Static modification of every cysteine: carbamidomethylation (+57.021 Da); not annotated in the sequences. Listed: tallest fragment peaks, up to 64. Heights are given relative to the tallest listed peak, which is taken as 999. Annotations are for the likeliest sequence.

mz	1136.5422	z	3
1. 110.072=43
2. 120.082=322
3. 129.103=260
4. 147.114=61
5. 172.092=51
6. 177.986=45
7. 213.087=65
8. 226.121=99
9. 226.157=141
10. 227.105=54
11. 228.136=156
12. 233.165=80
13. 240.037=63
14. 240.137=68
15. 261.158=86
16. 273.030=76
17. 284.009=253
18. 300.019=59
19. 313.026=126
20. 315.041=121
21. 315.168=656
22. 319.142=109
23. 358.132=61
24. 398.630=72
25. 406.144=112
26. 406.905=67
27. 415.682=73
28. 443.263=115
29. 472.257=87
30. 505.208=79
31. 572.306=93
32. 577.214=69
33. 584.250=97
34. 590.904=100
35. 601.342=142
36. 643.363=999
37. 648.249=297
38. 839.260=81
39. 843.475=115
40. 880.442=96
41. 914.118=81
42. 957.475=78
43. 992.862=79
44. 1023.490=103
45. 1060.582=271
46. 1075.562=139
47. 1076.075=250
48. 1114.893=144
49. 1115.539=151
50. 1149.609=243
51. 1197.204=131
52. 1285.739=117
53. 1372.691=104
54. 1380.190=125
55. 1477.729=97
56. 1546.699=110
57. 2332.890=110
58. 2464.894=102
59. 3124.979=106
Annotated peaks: 120.082: Imm-F; 315.168: y3; 319.142: int FGN; 443.263: y4; 572.306: y5; 601.342: int PKFEV; 643.363: y11^2+; 1060.582: y9; 1075.562: y18^2+; 1285.739: y11; 1380.190: y23^2+
Candidate: QMFGNADMN(+0.98)TFPTFKFEDPKFEVIEKPQA
Estimated confidence: about even, 60%
Could also be: QMFGN(+0.98)ADMNTFPTFKFEDPKFEVIEKPQA - less likely, 15%; Q(+0.98)MFGNADMNTFPTFKFEDPKFEVIEKPQA - less likely, 10%
Same sequence; the site is what is uncertain.
Species: Homo sapiens

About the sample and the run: Taxon: Homo sapiens. For these spectra the fragmentation method was HCD.